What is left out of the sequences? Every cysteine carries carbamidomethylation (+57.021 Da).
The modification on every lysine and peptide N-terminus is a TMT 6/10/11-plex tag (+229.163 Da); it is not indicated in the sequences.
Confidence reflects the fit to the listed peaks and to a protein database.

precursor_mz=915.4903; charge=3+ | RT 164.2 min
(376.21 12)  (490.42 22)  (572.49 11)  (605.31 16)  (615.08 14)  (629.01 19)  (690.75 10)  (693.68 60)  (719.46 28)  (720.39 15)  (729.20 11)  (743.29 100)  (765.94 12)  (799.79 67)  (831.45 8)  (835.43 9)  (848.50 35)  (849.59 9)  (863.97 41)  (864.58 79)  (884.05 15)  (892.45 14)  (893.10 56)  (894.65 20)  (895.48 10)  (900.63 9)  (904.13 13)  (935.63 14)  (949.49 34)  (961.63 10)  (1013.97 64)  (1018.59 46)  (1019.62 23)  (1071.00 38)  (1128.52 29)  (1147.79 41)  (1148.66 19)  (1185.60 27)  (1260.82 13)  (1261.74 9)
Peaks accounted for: y1 at 376.21 | y2 at 490.42 | b8^2+ at 572.49 | y3 at 605.31 | b9^2+ at 629.01 | b10^2+ at 693.68 | y4 at 719.46 | y4 13C at 720.39 | b11^2+ at 743.29 | b12^2+ at 799.79 | y5-NH3 at 831.45 | b5 at 835.43 | y5 at 848.50 | y5 13C at 849.59 | b13^2+ at 863.97 | b14^2+ at 892.45 | b15^2+ at 949.49 | y6 at 961.63 | b16^2+ at 1013.97 | y7 at 1018.59 | y7 13C at 1019.62 | b17^2+ at 1071.00 | y8 at 1147.79 | y8 13C at 1148.66 | y9 at 1260.82 | y9 13C at 1261.74
Peptide candidates:
1. ELYLSHNGIEVIEGLENN(+0.98)NK (75%)
2. ELYLSHNGIEVIEGLEN(+0.98)NNK (20%)
3. ELYLSHNGIEVIEGLENNN(+0.98)K (5%)
Same sequence; the site is what is uncertain.
Protein: Protein phosphatase 1 regulatory subunit 7 (PPP1R7, Q15435); Residues: 256-275; Neutral mass: 2743.449 Da

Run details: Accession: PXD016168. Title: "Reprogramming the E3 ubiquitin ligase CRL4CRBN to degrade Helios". The sample originates from Homo sapiens. Conditions of this sample: run type: fraction series; strain: Jurkat; material: cells; health: T-cell acute lymphoblastic leukemia cell line; time: 4 hours; tmt channels: vehicle (DMSO) x3, ALV1 1 µM, ALV2 1 µM; fraction: 16. Digestion protease: trypsin. MS/MS on Orbitrap Fusion Lumos, fragmentation by CID. Expect fragment mass errors of up to 0.5 m/z.